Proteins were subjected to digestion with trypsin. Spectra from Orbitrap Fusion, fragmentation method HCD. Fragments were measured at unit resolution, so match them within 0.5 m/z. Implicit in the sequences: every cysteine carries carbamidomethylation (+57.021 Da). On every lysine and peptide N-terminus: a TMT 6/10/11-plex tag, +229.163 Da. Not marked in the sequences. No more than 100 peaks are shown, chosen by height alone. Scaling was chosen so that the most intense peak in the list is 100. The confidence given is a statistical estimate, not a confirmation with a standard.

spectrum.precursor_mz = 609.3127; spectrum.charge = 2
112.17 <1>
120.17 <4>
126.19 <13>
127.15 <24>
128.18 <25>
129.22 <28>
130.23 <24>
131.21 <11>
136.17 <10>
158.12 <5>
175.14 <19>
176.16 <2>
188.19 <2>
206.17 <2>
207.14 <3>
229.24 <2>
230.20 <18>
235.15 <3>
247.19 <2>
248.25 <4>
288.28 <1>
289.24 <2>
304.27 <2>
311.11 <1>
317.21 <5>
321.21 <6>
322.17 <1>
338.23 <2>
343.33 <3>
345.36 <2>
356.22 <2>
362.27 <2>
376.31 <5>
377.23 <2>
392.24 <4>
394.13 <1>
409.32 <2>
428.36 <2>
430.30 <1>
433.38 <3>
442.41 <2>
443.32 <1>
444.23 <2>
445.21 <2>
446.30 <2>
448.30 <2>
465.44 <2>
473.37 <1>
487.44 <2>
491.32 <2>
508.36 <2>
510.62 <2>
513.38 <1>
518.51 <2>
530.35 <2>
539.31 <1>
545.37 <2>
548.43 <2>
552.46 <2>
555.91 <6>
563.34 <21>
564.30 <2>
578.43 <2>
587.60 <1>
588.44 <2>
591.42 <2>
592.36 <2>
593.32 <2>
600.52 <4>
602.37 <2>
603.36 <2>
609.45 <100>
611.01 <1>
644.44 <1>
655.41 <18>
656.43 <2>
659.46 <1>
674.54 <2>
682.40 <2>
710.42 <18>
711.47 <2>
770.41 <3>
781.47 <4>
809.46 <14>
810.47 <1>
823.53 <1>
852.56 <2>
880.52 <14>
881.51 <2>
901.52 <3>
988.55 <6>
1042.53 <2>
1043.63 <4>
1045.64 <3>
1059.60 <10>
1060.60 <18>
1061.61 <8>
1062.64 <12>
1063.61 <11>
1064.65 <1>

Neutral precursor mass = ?
Neutral mass = 2 × (m/z − 1.00728) = 1216.611 Da.

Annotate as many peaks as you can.
175.14: y1+, 338.23: y2+, 409.32: y3+, 508.36: y4+, 655.41: y5+, 770.41: y6+, 901.52: y7+, 317.21: b1+, 448.30: b2+, 563.34: b3+, 710.42: b4+, 809.46: b5+, 880.52: b6+, 1043.63: b7+, 158.12: y1-NH3+, 321.21: y2-NH3+, 392.24: y3-NH3+, 491.32: y4-NH3+, 430.30: b2-H2O+, 545.37: b3-H2O+, 289.24: a1+, 682.40: a4+, 781.47: a5+, 852.56: a6+, 600.52: prec-H2O++, 120.17: immonium F, 136.17: immonium Y, 564.30: b3+ isotope, 656.43: y5+ isotope, 711.47: b4+ isotope, 810.47: b5+ isotope, 881.51: b6+ isotope

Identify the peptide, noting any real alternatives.
SMDFVAYR
Confidence in the match: 0.99

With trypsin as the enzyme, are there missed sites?
None were missed.

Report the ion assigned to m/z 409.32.
m/z 409.32 represents y3+, namely the last 3 residues (AYR), charge 1+.

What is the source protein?
Cytochrome c1, heme protein, mitochondrial (CYC1, P08574), residues 126 to 133.

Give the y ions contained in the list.
y1, y2, y3, y4, y5, y6 and y7.